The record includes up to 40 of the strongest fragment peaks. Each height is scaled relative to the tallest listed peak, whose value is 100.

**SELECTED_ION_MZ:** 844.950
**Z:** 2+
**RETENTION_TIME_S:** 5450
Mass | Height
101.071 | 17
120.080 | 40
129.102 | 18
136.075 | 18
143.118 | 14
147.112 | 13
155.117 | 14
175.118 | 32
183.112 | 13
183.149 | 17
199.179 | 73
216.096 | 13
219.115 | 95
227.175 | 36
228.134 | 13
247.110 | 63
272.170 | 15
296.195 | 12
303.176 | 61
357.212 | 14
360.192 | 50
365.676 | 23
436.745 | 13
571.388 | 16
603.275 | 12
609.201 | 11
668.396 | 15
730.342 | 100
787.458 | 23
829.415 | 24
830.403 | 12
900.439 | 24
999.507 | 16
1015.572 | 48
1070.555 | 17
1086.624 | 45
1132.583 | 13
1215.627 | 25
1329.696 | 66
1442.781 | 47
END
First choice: M[+15.9949]VLNEADLTDALLVR [confident, 99%]
Mods: oxidation on M1
Chemical formula: C72H125N19O25S
Calculated mass: 1687.8815 Da
Explained intensity: 55%
Protein match: Thylakoid lumenal protein TL20.3, chloroplastic (MARPO_0083s0077, A0A2R6WJW6)
Protein positions: 175-189
Taxon: Marchantia polymorpha
Peak identities:
y_1+: 175.118
b_2-CH4SO+: 183.112
internal-LL-CO: 199.179
a_2+: 219.115
internal-LL: 227.175
internal-LN: 228.134
b_2+: 247.110
b_3-CH4SO+: 296.195
b_3+: 360.192
y_5+: 571.388
b_5+: 603.275
y_6-H2O+: 668.396
y_7+: 787.458
y_9+: 1015.572
y_10+: 1086.624
y_12+: 1329.696
y_13+: 1442.781

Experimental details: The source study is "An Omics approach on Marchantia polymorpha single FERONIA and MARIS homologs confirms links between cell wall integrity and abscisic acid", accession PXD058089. Biological source: Marchantia polymorpha. Conditions of this sample: run type: fraction series; material: thallus with rhizoids; pooled conditions: Tak-1, Tak-2, Mpfer-1, Mpmri-1; extract: strong cation exchange fractionation; fraction: SCX fraction 6. Protein cleavage by trypsin. The instrument was Q Exactive Plus, and the fragmentation method was HCD.